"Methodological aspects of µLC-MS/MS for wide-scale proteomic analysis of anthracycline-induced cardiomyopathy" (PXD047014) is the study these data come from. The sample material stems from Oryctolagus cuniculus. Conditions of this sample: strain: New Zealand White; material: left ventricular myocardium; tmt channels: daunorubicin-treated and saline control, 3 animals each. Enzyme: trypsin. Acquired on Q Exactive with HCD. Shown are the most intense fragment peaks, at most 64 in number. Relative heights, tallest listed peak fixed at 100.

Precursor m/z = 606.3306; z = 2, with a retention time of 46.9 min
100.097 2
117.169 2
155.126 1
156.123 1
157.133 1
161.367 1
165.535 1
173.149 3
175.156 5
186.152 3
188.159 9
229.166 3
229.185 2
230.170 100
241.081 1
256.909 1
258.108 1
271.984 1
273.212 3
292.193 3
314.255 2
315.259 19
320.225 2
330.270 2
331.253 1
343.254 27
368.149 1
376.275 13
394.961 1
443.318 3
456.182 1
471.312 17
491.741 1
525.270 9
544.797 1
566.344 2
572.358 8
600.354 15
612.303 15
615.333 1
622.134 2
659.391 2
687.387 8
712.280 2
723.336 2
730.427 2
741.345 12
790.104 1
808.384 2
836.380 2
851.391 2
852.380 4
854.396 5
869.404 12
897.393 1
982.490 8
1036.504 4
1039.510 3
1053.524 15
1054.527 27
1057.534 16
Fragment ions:
230.17  cleaved tag
471.31  b3
600.35  b4
612.30  y3
376.28  y1
741.35  y4
525.27  y2
687.39  b5
572.36  a4
443.32  a3
836.38  b6
659.39  a5
808.38  a6
723.34  y4-H2O
Peptide call: [TMT6plex]-VAAESC[Methylthio]K[TMT6plex] 0.80
Measured neutral mass: 1210.647 Da